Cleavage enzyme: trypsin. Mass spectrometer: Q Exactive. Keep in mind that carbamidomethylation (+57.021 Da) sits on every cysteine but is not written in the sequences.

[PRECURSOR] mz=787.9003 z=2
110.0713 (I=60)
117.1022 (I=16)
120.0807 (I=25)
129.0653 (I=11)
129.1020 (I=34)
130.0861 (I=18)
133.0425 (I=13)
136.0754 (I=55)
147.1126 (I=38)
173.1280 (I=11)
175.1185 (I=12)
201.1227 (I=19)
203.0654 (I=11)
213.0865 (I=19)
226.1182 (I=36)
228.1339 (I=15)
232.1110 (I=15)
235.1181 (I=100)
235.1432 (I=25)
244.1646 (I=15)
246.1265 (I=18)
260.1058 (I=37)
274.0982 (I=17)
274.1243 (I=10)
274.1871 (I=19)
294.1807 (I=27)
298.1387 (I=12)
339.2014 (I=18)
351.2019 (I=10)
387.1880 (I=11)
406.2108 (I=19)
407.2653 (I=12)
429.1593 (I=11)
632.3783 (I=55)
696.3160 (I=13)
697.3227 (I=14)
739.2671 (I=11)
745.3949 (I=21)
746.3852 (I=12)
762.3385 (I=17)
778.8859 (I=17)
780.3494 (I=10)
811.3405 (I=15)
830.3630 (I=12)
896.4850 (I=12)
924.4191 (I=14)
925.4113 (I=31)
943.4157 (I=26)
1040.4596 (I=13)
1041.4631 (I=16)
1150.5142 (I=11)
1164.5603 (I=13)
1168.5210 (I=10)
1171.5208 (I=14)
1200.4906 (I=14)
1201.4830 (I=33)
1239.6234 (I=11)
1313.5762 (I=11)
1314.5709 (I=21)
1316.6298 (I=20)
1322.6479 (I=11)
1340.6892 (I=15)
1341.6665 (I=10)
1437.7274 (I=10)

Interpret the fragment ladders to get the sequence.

The precursor appears at m/z 787.9003 with charge 2+; its neutral mass is 1573.786 Da.

Beginning at water plus a proton (19.018), read the y ions from the C-terminus:
y1 147.1126: +128.0948 = K
y2 294.1807: +147.0681 = F
y3 407.2653: +113.0846 = L/I
y5 632.3783: +225.1130 = maybe P + Q; order not shown
y7 896.4850: +264.1067 = maybe T + Y; order not shown
y(n) 1239.6234: +343.1384 = a gap that this step does not resolve
y(n) 1437.7274: +198.1040 = maybe P + T; order not shown
MH+ - last y ion: 137.07 = H

b ladder (N-terminus first), start = proton (1.007):
b2 235.1181: +234.1108 = maybe A + Y, or F + S, or H + P; order not shown
b(n) 780.3494: +545.2313 = a gap that this step does not resolve
b(n) 943.4157: +163.0663 = Y
b(n) 1040.4596: +97.0439 = P
b(n) 1168.5210: +128.0614 = Q
Gap between the last b ion and the whole peptide (MH+, less water): 388.26 = a gap that this step does not resolve

From b 235.1181, y 1437.7274 and the neutral mass: 97.04 = P
From b 235.1181, y 1239.6234 and the neutral mass: 101.06 = T
From b 780.3494, y 896.4850 and the neutral mass: 101.03 = T

Result: HPT[gap 343.1384]TYPQLFK, incomplete where a mass is shown. L is written for L/I.

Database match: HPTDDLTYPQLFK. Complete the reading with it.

- DDL: calculated 343.138, observed 343.1384
Peptide mass: 1573.778 Da (calculated).

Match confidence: very strong, 99%
Fragment matches: y1 at 147.1126, y2 at 294.1807, y3 at 407.2653, y5 at 632.3783, y7 at 896.4850, y10 at 1239.6234, y12 at 1437.7274, b2 at 235.1181, b7 at 780.3494, b8 at 943.4157, b9 at 1040.4596, b10 at 1168.5210, y1-H2O at 129.1020, y1-NH3 at 130.0861, y11-H2O at 1322.6479, b7-H2O at 762.3385, b8-H2O at 925.4113, b10-H2O at 1150.5142, precursor-H2O++ at 778.8859, int(PQ) at 226.1182, int(PQL) at 339.2014, int(PTDD) at 429.1593, imm. H at 110.0713, imm. F at 120.0807, imm. Y at 136.0754, b9 isotope at 1041.4631